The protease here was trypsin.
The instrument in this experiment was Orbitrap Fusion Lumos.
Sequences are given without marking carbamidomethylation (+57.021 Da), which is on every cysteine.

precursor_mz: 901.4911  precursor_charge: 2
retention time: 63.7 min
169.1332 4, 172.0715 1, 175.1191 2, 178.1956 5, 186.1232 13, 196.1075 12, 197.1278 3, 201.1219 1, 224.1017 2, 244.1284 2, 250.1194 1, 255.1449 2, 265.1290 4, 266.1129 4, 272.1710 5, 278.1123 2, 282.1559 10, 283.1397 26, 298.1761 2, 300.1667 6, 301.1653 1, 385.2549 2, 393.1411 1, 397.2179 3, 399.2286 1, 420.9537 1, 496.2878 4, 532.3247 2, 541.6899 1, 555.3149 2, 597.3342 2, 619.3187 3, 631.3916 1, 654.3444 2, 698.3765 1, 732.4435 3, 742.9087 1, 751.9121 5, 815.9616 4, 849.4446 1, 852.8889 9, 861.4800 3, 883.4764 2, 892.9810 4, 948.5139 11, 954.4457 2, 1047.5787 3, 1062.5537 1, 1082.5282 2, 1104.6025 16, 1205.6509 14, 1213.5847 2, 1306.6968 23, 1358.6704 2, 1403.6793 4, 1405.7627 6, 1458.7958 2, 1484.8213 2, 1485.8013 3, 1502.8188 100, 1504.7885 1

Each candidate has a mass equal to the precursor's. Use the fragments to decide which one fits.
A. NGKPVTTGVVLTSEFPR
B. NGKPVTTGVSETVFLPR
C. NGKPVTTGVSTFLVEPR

Candidate B. Number of matched b and y ions: 18 for A, 22 for B and 18 for C.

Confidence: very high, 99%
Peak annotations: {"internal PV-CO": 169.1332, "b2": 172.0715, "y1": 175.1191, "internal GK": 186.1232, "internal PV": 197.1278, "internal VT": 201.1219, "internal GVS": 244.1284, "y2-NH3": 255.1449, "y2": 272.1710, "b3-H2O": 282.1559, "b3-NH3": 283.1397, "internal PVT": 298.1761, "b3": 300.1667, "y3": 385.2549, "b4": 397.2179, "b5": 496.2878, "y4": 532.3247, "internal PVTTGV": 555.3149, "b6": 597.3342, "y5": 631.3916, "b7": 698.3765, "y6": 732.4435, "y14-H2O(2+)": 742.9087, "y14(2+)": 751.9121, "y15(2+)": 815.9616, "y7": 861.4800, "p-NH3(2+)": 892.9810, "y8": 948.5139, "y9": 1047.5787, "y10": 1104.6025, "y11": 1205.6509, "y12": 1306.6968, "y13": 1405.7627, "y14-H2O": 1484.8213, "y14-NH3": 1485.8013, "y14": 1502.8188}